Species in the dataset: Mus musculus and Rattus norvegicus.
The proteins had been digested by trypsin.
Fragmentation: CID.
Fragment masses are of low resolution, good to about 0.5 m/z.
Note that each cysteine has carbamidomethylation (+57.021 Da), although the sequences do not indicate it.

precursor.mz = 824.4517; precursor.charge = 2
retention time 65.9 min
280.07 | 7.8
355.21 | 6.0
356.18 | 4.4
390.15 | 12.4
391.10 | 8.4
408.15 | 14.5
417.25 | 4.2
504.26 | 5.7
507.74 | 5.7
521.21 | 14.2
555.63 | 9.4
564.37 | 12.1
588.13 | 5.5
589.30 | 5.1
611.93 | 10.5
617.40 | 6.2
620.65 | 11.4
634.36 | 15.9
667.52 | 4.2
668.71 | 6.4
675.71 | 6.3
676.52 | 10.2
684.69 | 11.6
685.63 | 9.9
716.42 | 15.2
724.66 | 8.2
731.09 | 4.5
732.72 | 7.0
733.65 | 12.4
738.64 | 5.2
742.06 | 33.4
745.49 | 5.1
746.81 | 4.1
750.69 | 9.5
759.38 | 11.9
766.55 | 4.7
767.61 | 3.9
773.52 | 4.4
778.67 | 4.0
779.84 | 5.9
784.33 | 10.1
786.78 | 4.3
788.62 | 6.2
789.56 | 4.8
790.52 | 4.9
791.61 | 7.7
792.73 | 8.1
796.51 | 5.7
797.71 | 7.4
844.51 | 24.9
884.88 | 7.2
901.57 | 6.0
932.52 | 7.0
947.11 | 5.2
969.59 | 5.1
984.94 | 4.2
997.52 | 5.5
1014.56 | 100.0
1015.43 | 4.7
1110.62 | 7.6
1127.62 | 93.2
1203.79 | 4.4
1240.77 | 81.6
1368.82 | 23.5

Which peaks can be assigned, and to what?
y2 +NF: 280.07
y3 +Q: 408.15
y4 +I: 521.21
y5 +I: 634.36
y8 +QGI: 932.52
b3 +RLF: 417.25
b6 +NGQ: 716.42
b7 +Q: 844.51
b8 +G: 901.57
b9 +I: 1014.56
b10 +I: 1127.62
b10^2+: 564.37
b11 +I: 1240.77
b12 +Q: 1368.82
b13^2+ +N: 742.06
y3-H2O: 390.15
y4-NH3: 504.26
y5-NH3: 617.40
b9-NH3: 997.52
b10-NH3: 1110.62
b9 13C: 1015.43

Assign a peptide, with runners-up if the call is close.
RLFNGQQGIIIQNF, probability 0.99

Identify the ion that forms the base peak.
You are looking at b9 at m/z 1014.56, which corresponds to the first 9 residues (RLFNGQQGI), charge 1+.

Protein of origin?
Neuronal growth regulator 1 (Negr1, Q80Z24, Mus musculus), residues 257 to 270; it is shared, with other genes numbering 1.